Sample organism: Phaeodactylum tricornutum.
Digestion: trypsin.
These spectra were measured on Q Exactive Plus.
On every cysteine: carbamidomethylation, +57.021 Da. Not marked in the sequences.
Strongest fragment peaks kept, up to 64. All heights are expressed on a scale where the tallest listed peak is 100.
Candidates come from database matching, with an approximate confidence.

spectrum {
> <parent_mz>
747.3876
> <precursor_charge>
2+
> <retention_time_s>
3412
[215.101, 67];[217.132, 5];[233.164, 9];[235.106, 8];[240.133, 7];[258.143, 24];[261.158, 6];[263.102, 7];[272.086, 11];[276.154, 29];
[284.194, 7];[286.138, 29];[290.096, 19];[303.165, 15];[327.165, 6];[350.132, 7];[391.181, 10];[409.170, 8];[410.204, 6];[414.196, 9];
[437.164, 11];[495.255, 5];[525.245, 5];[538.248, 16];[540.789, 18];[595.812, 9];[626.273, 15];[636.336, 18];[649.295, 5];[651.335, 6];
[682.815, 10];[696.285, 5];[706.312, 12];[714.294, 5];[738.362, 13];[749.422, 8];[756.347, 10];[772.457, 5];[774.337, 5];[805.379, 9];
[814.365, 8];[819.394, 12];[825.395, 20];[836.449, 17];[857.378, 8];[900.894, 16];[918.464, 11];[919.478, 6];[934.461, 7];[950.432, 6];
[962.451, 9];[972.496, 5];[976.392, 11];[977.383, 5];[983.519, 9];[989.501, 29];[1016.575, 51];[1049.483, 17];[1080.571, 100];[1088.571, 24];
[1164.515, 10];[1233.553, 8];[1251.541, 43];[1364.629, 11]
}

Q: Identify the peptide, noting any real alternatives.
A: DVAQPFSLGM(ox)TALK, probability 99%

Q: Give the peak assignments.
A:
m/z 215.101: b2
m/z 258.143: a3
m/z 286.138: b3
m/z 414.196: b4
m/z 540.789: y10(2+)
m/z 595.812: y11-H2O(2+)
m/z 636.336: y6
m/z 649.295: int(PFSLGM(ox))
m/z 749.422: y7
m/z 772.457: y8-CH4SO
m/z 836.449: y8
m/z 983.519: y9
m/z 1016.575: y10-CH4SO
m/z 1080.571: y10
Further peaks fit a co-eluting peptide: GILGYQNKDVVSSDFISDSHSSIFDEK/4 at m/z 747.61, with y2 276.154, b3 284.194, y3 391.181, y4 538.248, y5 651.335, y6 738.362, y7 825.395, y8 962.451, b9 989.501, y9 1049.483, b10 1088.571, y10 1164.515, y11 1251.541, y12 1364.629